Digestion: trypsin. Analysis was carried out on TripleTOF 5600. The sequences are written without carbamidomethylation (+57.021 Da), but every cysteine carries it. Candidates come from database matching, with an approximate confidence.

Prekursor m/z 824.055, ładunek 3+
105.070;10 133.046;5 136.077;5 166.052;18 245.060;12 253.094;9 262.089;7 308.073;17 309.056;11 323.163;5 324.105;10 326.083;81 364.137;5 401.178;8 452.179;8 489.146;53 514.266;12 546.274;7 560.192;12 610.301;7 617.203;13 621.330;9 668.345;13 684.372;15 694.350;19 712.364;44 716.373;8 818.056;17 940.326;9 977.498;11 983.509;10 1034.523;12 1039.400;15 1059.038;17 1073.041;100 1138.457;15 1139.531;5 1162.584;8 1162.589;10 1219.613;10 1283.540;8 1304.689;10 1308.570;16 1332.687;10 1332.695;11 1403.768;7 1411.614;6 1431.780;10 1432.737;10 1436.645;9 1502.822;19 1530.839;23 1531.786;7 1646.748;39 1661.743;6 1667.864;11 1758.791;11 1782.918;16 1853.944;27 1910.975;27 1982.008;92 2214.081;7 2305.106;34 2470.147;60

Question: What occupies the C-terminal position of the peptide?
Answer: Methionine [M].

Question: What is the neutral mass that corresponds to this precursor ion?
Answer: It is 2469.143 Da, since (m/z − 1.00728) × 3 gives that value.

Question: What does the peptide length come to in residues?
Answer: It has 23 residues.

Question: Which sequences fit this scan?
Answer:
1. DRELPTPPQGAGLVVHDAGAYCM[+15.9949] (prob. 99%)

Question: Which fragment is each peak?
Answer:
166.05	y1+
326.08	y2+
489.15	y3+
560.19	y4+
617.20	y5+
940.33	y8+
1039.40	y9+
1138.46	y10+
1308.57	y12+
1436.65	y14+
1661.74	y16+
1758.79	y17+
401.18	b3+
514.27	b4+
712.36	b6+
1034.52	b9+
546.27	b10++
1162.58	b11+
1219.61	b12+
610.30	b12++
1332.69	b13+
1431.78	b14+
716.37	b14++
1530.84	b15+
1667.86	b16+
1782.92	b17+
1853.94	b18+
1910.98	b19+
1982.01	b20+
1073.04	b21++
2305.11	b22+
308.07	y2-H2O+
694.35	b6-H2O+
684.37	a6+
1304.69	a13+
1403.77	a14+
1502.82	a15+
818.06	precursor-H2O+++
2470.15	precursor+
253.09	internal-HD
136.08	imm(Y)

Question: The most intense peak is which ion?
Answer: m/z 1073.041 is labelled b21++, which refers to the first 21 residues (DRELPTPPQGAGLVVHDAGAY), charge 2+.

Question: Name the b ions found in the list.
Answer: b3, b4, b6, b9, b10, b11, b12, b13, b14, b15, b16, b17, b18, b19, b20, b21 and b22.